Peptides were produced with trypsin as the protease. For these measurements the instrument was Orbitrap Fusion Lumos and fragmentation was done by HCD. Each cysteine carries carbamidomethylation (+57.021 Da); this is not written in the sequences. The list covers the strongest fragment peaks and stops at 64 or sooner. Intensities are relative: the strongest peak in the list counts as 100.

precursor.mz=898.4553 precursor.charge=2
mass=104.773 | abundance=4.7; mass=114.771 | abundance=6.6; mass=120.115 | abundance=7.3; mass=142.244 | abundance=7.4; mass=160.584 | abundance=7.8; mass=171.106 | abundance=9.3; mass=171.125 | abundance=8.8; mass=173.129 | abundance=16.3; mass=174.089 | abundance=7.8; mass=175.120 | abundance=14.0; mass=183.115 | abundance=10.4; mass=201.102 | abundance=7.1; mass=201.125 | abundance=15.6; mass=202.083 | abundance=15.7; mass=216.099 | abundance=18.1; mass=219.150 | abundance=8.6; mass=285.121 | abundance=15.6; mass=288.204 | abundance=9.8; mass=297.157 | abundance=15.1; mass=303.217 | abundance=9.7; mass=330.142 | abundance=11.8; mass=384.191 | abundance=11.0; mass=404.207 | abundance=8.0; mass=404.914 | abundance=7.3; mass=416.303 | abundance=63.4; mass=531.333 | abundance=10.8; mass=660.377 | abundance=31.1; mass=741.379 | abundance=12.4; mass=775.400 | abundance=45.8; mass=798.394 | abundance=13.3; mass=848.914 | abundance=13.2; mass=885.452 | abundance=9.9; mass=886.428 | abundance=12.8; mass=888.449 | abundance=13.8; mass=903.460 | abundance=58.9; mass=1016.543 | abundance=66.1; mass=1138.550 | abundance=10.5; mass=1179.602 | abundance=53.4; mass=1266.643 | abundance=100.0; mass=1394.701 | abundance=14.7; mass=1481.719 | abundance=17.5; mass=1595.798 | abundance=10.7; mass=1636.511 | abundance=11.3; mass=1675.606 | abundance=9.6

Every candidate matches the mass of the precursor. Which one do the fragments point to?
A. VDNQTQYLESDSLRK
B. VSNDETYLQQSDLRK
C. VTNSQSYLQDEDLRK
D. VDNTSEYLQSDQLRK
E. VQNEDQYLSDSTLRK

C fits best. b and y ions that find a matching peak: 3 for A, 4 for B, 16 for C, 3 for D and 3 for E.

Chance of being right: 99%
Fragment matches: 303.217 -> y2, 416.303 -> y3, 531.333 -> y4, 660.377 -> y5, 775.400 -> y6, 903.460 -> y7, 1016.543 -> y8, 1179.602 -> y9, 1266.643 -> y10, 1394.701 -> y11, 1481.719 -> y12, 741.379 -> y12(2+), 1595.798 -> y13, 798.394 -> y13(2+), 848.914 -> y14(2+), 201.125 -> b2, 885.452 -> y7-18, 886.428 -> y7-17, 183.115 -> b2-18, 297.157 -> b3-18, 384.191 -> b4-18, 173.129 -> a2, 174.089 -> internal NS-28, 202.083 -> internal NS, 216.099 -> internal TN, 330.142 -> internal NSQ